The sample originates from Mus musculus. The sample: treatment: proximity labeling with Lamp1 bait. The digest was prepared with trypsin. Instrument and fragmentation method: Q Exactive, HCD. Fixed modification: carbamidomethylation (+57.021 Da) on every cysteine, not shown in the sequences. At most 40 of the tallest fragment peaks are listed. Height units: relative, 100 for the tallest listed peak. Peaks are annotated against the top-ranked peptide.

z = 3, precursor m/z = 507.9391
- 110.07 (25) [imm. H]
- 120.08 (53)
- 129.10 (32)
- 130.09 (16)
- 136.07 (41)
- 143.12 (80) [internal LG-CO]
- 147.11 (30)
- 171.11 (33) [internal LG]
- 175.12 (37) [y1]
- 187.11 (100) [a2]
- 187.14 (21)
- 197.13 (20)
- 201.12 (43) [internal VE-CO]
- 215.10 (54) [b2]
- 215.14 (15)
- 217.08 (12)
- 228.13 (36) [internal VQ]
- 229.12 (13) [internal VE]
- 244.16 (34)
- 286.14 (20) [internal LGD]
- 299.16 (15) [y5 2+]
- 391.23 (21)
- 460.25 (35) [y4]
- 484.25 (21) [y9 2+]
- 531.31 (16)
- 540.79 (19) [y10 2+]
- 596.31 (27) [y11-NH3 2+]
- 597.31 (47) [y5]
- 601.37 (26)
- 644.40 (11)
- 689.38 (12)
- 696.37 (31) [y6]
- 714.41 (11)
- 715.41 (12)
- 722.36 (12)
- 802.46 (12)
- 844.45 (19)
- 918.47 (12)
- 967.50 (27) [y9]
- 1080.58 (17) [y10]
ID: DVVQLGDVVHGVER - 99%
Modifications: none; Formula: C65H108N20O22; Theoretical neutral mass: 1520.7947 Da; Precursor mass error: +0.5 ppm; Matched intensity: 61%; Bonds covered: 7 of 13; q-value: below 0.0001; From protein: NAD-dependent protein deacetylase sirtuin-3 (Sirt3, Q8R104); Protein's organism: Mus musculus; Order taken from the database: D1-V2, V3-Q4, G6-V8, G11-E13